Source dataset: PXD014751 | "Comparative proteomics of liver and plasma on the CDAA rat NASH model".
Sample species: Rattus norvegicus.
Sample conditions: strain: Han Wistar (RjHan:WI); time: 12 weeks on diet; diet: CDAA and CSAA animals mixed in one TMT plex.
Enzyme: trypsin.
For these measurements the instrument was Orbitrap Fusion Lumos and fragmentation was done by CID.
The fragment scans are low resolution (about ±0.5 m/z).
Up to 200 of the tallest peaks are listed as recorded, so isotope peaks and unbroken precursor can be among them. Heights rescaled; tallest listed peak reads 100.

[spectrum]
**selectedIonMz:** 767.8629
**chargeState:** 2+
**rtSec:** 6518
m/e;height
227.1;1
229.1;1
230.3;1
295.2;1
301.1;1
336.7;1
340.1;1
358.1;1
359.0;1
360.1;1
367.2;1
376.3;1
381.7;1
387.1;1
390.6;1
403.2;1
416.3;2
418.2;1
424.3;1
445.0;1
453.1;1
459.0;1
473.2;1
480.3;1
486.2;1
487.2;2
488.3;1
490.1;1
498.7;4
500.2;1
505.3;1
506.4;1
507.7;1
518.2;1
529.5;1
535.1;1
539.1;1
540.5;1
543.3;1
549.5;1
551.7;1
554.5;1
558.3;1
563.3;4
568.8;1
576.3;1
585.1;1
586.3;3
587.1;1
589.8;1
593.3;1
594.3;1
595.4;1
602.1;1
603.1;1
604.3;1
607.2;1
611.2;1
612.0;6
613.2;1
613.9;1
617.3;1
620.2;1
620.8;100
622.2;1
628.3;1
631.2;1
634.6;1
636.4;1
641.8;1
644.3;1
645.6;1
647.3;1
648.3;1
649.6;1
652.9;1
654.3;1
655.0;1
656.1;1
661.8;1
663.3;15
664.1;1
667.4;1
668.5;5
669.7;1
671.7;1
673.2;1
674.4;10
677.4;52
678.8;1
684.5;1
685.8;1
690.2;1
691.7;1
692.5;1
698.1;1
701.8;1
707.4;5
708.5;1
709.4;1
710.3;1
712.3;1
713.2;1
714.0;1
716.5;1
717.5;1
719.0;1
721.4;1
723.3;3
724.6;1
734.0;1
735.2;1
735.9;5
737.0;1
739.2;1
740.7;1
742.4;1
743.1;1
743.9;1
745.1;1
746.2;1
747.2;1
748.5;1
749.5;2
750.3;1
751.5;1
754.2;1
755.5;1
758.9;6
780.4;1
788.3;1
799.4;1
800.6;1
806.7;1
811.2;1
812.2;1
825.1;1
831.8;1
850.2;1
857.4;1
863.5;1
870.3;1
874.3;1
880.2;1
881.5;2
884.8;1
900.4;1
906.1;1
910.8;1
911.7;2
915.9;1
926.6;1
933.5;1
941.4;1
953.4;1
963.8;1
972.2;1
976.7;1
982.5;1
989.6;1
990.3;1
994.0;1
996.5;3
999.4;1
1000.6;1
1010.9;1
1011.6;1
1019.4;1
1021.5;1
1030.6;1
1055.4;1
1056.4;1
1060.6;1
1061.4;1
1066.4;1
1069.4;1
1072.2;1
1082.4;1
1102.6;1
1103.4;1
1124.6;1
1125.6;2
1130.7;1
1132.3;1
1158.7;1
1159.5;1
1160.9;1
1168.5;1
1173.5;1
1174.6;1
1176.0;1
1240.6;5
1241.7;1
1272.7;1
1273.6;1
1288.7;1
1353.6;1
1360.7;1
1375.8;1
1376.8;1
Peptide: (tmt)-HLNEGTDEDIY (near certain, 99%)
Modifications: a TMT 6/10/11-plex tag on the N-terminus | Calculated monoisotopic mass: 1533.7150 Da | Intensity explained: 62% | Bond coverage: 6 of 10 | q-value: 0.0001 | Observed mass: 1533.711 Da | Specificity: one end was not made by the enzyme
Annotated peaks: b7++ at 498.7; b8++ at 563.3; b9-H2O++ at 612.0; b9++ at 620.8; b10++ at 677.4; b4 at 723.3; parent-H2O++ at 758.9; b6 at 881.5; b7 at 996.5; b8 at 1125.6; b9 at 1240.6; b9 isotope at 1241.7